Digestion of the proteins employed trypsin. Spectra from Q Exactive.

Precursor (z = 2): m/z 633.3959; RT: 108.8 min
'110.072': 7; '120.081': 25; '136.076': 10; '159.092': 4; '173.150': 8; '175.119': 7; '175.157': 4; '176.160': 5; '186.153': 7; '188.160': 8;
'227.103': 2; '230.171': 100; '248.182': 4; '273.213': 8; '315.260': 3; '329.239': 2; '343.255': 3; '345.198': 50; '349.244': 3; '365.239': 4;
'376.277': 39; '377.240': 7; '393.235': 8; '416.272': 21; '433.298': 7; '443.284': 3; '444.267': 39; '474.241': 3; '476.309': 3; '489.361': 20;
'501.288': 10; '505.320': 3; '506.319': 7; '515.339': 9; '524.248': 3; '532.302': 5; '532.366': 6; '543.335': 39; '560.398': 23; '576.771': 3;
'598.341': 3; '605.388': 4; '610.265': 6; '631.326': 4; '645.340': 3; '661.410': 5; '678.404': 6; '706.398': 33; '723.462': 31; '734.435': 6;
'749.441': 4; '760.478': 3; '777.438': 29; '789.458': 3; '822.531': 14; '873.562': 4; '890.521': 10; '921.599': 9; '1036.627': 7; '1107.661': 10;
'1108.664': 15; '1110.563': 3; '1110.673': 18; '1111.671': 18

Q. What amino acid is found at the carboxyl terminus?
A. The residue is lysine (K).

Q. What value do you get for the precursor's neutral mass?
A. The m/z less the proton mass (1.00728), all multiplied by 2, is 1264.777 Da.

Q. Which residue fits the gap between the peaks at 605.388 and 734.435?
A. That is a gap of 129.047, so it matches glutamate (E) (residue mass 129.043).

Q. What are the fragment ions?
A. 376.277: y1 +K(tmt), 433.298: y2 +G, 532.366: y3 +V, 661.410: y4 +E, 760.478: y5 +V, 873.562: y6 +L, 393.235: b1 +(tmt)-Y, 506.319: b2 +L, 605.388: b3 +V, 734.435: b4 +E, 890.521: b6 +VG, 416.272: y2-NH3, 515.339: y3-NH3, 365.239: a1, 136.076: imm(Y), 230.171: tag ion

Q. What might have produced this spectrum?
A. (tmt)-YLVEVGK(tmt)
Confidence: 98%

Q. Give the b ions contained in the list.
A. b1, b2, b3, b4 and b6.

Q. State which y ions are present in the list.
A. y1, y2, y3, y4, y5 and y6.